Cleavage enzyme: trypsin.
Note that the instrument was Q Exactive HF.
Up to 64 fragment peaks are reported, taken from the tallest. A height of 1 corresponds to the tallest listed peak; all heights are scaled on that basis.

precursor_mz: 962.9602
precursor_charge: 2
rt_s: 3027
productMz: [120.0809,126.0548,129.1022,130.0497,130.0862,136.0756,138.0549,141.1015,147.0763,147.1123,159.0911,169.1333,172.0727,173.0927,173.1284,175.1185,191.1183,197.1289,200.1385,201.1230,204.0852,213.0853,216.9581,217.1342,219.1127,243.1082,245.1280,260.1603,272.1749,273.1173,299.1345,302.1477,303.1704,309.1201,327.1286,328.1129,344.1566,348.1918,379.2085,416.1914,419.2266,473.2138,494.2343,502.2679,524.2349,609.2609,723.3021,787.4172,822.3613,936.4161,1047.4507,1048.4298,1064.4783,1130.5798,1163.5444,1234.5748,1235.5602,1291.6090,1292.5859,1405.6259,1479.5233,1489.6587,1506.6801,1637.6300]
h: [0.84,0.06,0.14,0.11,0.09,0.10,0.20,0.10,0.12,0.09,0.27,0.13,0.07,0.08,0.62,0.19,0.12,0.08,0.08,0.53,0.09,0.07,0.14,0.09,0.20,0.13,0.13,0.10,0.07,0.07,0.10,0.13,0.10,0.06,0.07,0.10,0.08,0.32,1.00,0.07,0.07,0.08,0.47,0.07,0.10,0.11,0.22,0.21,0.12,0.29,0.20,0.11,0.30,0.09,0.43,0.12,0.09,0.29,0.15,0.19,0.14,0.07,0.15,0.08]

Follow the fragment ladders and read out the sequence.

Precursor m/z 962.9602 at 2+ works out to 1923.906 Da neutral mass.

From a start of water plus a proton (19.018), the y ions read from the C-terminal end:
y1 175.1185: +156.1007 = R
y3 379.2085: +204.0900 = a gap that fits F + G (order open)
y4 494.2343: +115.0258 = D
y5 609.2609: +115.0266 = D
y6 723.3021: +114.0412 = N
y7 822.3613: +99.0592 = V
y8 936.4161: +114.0548 = N
y9 1064.4783: +128.0622 = Q
y10 1163.5444: +99.0661 = V
y11 1234.5748: +71.0304 = A
y12 1291.6090: +57.0342 = G
y14 1506.6801: +215.0711 = a gap that fits N + T, or Q + S (order open)
The whole peptide (MH+) lies 418.23 above the last y ion, matching a gap of unknown composition

Beginning at a proton (1.007), read the b ions from the N-terminus:
b2 201.1230: +200.1157 = a gap that fits L/I + S, or T + V (order open)
b3 348.1918: +147.0688 = F
b4 419.2266: +71.0348 = A

These steps get as far as (200.1157 Da)FA(215.0711 Da)GAVQNVNDD(204.0900 Da)R, leaving the gaps open.

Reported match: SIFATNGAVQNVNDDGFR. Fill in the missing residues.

- SI: calculated 200.116, observed 200.1157
- TN: calculated 215.091, observed 215.0711
- GF: calculated 204.090, observed 204.0900
Its calculated mass is 1923.908 Da, and the precursor gives 1923.906.

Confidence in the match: 99%
Explained peaks: y(3) at 379.2085; imm. F at 120.0809; a(2) at 173.1284; b(2) at 201.1230; y(4) at 494.2343; y(10) at 1163.5444; b(3) at 348.1918; y(9) at 1064.4783; y(12) at 1291.6090; y(8) at 936.4161; y(6) at 723.3021; int(FA) at 219.1127; y(9)-NH3 at 1047.4507; y(1) at 175.1185; y(13) at 1405.6259; y(14) at 1506.6801; int(QN) at 243.1082; y(11) at 1234.5748; int(FA-CO) at 191.1183; y(7) at 822.3613; y(5) at 609.2609; y(9)-NH3^2+ at 524.2349; int(ATNG) at 344.1566; int(AT) at 173.0927; y(14)-NH3 at 1489.6587; int(TNG) at 273.1173; int(NG) at 172.0727; b(5)-H2O at 502.2679; b(4) at 419.2266